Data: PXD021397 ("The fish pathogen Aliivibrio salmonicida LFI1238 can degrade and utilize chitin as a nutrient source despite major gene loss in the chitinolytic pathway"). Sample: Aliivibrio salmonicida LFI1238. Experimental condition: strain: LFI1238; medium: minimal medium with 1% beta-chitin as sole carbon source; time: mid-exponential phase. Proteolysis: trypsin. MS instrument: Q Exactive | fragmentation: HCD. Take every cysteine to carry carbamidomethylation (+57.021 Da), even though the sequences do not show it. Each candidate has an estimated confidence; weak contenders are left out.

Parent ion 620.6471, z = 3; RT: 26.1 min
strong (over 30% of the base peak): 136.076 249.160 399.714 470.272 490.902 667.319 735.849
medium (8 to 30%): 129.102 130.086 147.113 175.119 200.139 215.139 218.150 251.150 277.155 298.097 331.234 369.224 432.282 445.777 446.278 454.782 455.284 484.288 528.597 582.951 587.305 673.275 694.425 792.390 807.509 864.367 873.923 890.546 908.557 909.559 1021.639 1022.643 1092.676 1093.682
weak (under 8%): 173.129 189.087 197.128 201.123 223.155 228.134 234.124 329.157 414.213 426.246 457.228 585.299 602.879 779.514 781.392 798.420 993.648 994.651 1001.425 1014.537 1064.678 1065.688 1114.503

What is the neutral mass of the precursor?
Multiplying (m/z − 1.00728) by 3 gives a neutral mass of 1858.919 Da.

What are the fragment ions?
y1 = 175.119 | y3 = 369.224 | y4 = 470.272 | y5 = 585.299 | y7 = 798.420 | y7++ = 399.714 | y8++ = 457.228 | y10++ = 587.305 | y11++ = 667.319 | y12++ = 735.849 | y12+++ = 490.902 | y13++ = 792.390 | y13+++ = 528.597 | y14++ = 873.923 | y14+++ = 582.951 | b2 = 277.155 | y7-NH3 = 781.392 | a2 = 249.160 | int(LH-CO) = 223.155 | int(LH) = 251.150 | int(HC) = 298.097 | int(DGR) = 329.157 | int(YLH) = 414.213 | imm(Y) = 136.076

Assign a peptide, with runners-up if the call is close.
  IYLHCFLDGRDTPPR, 0.99